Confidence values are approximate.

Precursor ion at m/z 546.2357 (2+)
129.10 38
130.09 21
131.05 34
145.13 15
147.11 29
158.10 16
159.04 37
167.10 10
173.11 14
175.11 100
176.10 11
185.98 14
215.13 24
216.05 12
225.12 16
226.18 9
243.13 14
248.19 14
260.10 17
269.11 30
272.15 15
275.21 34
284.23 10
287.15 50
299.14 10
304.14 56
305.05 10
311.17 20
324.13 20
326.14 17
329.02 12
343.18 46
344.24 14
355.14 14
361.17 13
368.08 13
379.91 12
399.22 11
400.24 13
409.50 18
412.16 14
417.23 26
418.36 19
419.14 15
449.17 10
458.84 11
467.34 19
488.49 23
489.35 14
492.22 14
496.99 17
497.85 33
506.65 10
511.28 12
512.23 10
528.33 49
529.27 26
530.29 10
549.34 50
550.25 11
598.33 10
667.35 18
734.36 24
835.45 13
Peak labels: 175.11 = y(1) +R, 343.18 = y(3) +PA, 324.13 = y(5)^2 +HS[+79.9663], 467.34 = y(8)^2 +TGQ, 159.04 = b(2) +SA, 260.10 = b(3) +T, 158.10 = y(1)-NH3, 412.16 = y(4)-H3PO4, 492.22 = y(4)-H2O, 549.34 = y(5)-H3PO4, 275.21 = y(5)-H3PO4^2, 734.36 = y(7)-H3PO4, 835.45 = y(8)-H3PO4, 299.14 = b(4)-H2O, 131.05 = a(2), 326.14 = y(3)-NH3 or b(7)-H3PO4^2, 550.25 = y(5)-H3PO4 iso1
Peptide: SATGQHS[+79.9663]PAR, confident
Elemental formula: C40H67N16O18P
Calculated monoisotopic mass: 1090.4557 Da
Mass error: +1.1 ppm
Share of listed intensity explained: 35%

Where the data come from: Sample: Mus musculus. The mass spectrometer was Orbitrap Fusion Lumos. The fragment scans are low resolution (about ±0.5 m/z).